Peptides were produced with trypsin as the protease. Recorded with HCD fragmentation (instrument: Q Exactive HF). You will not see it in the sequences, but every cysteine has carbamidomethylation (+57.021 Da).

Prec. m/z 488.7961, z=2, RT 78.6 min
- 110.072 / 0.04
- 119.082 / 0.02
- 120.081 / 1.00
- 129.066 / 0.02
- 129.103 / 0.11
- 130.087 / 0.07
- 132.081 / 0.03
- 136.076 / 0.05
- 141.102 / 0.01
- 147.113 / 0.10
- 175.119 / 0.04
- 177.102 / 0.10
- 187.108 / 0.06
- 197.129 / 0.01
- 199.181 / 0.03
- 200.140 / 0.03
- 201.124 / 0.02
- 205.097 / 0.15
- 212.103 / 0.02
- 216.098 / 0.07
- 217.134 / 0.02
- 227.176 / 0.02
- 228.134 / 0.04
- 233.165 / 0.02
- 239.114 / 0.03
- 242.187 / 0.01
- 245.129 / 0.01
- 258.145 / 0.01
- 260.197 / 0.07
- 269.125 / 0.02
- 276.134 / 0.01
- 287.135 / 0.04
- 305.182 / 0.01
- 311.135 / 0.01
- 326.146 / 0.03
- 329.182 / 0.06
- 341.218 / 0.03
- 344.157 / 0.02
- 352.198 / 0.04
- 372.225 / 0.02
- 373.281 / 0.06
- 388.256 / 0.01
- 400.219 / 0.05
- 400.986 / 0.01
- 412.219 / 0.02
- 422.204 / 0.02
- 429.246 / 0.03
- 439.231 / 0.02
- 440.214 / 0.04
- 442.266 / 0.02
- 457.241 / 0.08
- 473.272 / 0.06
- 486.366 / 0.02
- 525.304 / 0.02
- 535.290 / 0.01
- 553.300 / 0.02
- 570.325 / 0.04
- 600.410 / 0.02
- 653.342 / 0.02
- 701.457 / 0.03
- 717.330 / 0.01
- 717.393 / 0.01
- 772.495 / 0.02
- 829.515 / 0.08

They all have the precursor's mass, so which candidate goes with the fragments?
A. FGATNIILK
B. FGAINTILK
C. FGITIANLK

Best fit: A

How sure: 0.99
Fragment assignments: 120.081 is immonium F, 205.097 is b2+, 129.103 is y1-H2O+, 147.113 is y1+, 177.102 is a2+, 829.515 is y8+, 130.087 is y1-NH3+, 260.197 is y2+, 216.098 is internal TN, 373.281 is y3+, 329.182 is internal TNI, 400.219 is internal ATNI, 287.135 is internal ATN, 228.134 is internal NI, 199.181 is internal II-CO, 701.457 is y6+, 200.140 is internal NI-CO, 341.218 is internal NII, 600.410 is y5+, 772.495 is y7+, 344.157 is internal GATN, 129.066 is internal GA, 227.176 is internal II, 442.266 is internal TNII, 269.125 is internal ATN-H2O, 486.366 is y4+, 276.134 is b3+, 717.393 is b7+, 242.187 is y2-H2O+